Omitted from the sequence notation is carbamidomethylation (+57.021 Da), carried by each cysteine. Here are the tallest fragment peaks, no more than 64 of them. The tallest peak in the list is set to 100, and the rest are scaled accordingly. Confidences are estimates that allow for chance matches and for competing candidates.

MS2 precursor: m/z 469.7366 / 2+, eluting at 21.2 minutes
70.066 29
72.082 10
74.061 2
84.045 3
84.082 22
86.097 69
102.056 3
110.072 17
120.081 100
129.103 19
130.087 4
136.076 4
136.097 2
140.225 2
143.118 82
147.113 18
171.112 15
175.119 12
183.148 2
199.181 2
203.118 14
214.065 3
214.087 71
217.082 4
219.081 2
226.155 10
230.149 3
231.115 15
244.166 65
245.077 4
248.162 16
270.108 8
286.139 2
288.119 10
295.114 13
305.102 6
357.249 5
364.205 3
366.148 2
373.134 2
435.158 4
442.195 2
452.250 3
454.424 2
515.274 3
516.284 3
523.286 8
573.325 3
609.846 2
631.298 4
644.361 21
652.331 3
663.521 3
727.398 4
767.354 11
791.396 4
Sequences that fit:
#1 FM[Oxidation]ASELPK (firm, 99%)
Formula: C42H67N9O13S
Calculated mass: 937.4579 Da
Precursor error: +0.8 ppm
Matched intensity: 58%
Bonds covered: 6 of 7
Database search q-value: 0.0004
Source protein: Ribulose-phosphate 3-epimerase (SMACR_00452, A0A8S8ZUJ6)
Protein positions: 179-186
Organism: Sordaria macrospora
Observed mass: 937.459 Da
What each peak is:
70.066 29 Imm-P
72.082 10 ?
74.061 2 ?
84.045 3 Imm-E-H2O
84.082 22 Imm-K-NH3
86.097 69 Imm-L/I
102.056 3 Imm-E
110.072 17 ?
120.081 100 Imm-F
129.103 19 y1-H2O
130.087 4 y1-NH3
136.076 4 ?
136.097 2 ?
140.225 2 ?
143.118 82 ?
147.113 18 y1
171.112 15 ?
175.119 12 ?
183.148 2 ?
199.181 2 ?
203.118 14 ?
214.065 3 ?
214.087 71 ?
217.082 4 internal SE
219.081 2 internal M[Oxidation]A
226.155 10 y2-H2O
230.149 3 ?
231.115 15 b2-CH4SO
244.166 65 y2
245.077 4 ?
248.162 16 ?
270.108 8 internal ASE-H2O
286.139 2 ?
288.119 10 internal ASE
295.114 13 b2
305.102 6 ?
357.249 5 y3
364.205 3 ?
366.148 2 b3
373.134 2 ?
435.158 4 internal M[Oxidation]ASE
442.195 2 ?
452.250 3 ?
454.424 2 ?
515.274 3 ?
516.284 3 ?
523.286 8 ?
573.325 3 y5
609.846 2 ?
631.298 4 ?
644.361 21 y6
652.331 3 ?
663.521 3 ?
727.398 4 y7-CH4SO
767.354 11 ?
791.396 4 y7

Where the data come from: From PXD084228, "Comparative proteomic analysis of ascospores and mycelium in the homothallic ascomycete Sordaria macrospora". This one is from Sordaria macrospora. Recorded for this sample: genotype: wild type; medium: SWG medium. The digestion used trypsin. Spectra were acquired by HCD fragmentation; the instrument was Q Exactive HF.